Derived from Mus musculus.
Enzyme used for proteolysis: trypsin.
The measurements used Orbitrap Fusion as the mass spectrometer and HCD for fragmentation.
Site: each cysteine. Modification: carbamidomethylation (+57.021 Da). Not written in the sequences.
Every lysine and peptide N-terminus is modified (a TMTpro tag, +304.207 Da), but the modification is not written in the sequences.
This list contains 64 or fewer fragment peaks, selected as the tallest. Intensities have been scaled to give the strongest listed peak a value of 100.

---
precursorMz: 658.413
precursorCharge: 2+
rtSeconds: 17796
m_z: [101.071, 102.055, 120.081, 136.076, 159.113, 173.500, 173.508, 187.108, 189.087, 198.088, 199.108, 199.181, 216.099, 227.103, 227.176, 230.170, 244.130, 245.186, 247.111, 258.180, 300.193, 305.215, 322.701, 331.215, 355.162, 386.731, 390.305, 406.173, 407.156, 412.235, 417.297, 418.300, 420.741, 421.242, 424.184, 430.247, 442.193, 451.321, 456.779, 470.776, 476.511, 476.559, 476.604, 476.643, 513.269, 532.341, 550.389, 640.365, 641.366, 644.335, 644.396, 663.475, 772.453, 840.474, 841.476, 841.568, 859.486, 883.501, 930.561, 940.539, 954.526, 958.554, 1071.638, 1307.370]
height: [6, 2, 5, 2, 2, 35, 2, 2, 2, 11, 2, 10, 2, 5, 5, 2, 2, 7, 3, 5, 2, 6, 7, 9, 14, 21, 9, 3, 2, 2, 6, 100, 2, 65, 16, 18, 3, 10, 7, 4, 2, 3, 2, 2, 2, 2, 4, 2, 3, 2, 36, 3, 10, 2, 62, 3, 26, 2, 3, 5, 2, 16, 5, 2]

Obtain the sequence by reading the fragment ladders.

The precursor, m/z 658.413 with charge state 2+, has neutral mass 1314.811 Da.

b series, N-terminal residue first, counted from a proton (1.007):
b1 418.300: +417.293 = L/I with the terminal +304.21
b3 644.396: +226.096 = maybe E + P; order not shown
b4 772.453: +128.057 = Q
b5 859.486: +87.033 = S
b6 958.554: +99.068 = V
b7 1071.638: +113.084 = L/I
What remains between the final b ion and the whole peptide (MH+, less water)? 226.17 = a mass that would fit L/I + L/I

Together the steps give L<226.096>QSVL<226.17>, with each open stretch written as its mass. I and L are not distinguished.

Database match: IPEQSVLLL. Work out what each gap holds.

226.096 Da is PE, whose residues add up to 226.095.
226.17 Da is LL, whose residues add up to 226.168.
Its calculated mass is 1314.808 Da, and the precursor gives 1314.811.

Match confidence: confident
Fragment ions: 245.186 is y2; 418.300 is b1; 644.396 is b3; 772.453 is b4; 859.486 is b5; 958.554 is b6; 1071.638 is b7; 227.176 is y2-H2O; 841.476 is b5-H2O; 940.539 is b6-H2O; 390.305 is a1; 930.561 is a6; 159.113 is int SV-CO; 187.108 is int SV; 198.088 is int QS-H2O; 199.108 is int PE-CO; 216.099 is int QS; 227.103 is int PE; 300.193 is int SVL; 355.162 is int PEQ; 442.193 is int PEQS; 101.071 is Imm-Q; 102.055 is Imm-E; 305.215 is whole tag